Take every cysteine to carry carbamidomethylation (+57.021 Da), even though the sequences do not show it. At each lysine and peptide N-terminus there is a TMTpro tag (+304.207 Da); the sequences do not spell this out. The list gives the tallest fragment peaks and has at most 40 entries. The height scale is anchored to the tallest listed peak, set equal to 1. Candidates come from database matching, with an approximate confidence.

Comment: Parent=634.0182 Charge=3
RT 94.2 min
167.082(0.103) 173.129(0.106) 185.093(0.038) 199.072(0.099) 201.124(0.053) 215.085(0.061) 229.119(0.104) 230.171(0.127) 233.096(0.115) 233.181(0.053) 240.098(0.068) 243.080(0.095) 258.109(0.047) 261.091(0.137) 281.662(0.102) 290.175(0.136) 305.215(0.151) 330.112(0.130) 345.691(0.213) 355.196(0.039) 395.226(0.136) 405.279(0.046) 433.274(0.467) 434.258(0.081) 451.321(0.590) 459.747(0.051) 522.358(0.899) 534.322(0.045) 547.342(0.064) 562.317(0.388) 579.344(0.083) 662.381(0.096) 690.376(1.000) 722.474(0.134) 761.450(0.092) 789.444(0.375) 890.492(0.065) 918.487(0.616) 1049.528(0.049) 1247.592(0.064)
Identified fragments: 451.321 [y1]; 522.358 [y2]; 722.474 [y4]; 433.274 [b1]; 562.317 [b2]; 690.376 [b3]; 789.444 [b4]; 918.487 [b5]; 1049.528 [b6]; 1247.592 [b8-H2O]; 405.279 [a1]; 534.322 [a2]; 662.381 [a3]; 761.450 [a4]; 890.492 [a5]; 173.129 [internal SL-CO]; 201.124 [internal SL]; 229.119 [internal VE]; 233.096 [internal EM-CO]; 240.098 [internal EQ-H2O]; 243.080 [internal EM-H2O]; 258.109 [internal EQ]; 261.091 [internal EM]; 305.215 [whole tag]
Proposed peptide: QEQVEMESLAK
Assignment confidence: confident, 99%
Elemental formula: C69[13C]14H140N16[15N]4O27S; Theoretical neutral mass: 1899.0269 Da; Explained intensity: 79%; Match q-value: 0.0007; Taxon: Rattus norvegicus

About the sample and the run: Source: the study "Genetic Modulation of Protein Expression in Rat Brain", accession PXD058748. In terms of species, the sample is from Rattus norvegicus. Recorded for this sample: material: whole brain. Proteins were proteolysed with trypsin. Recorded with HCD fragmentation (instrument: Orbitrap Fusion).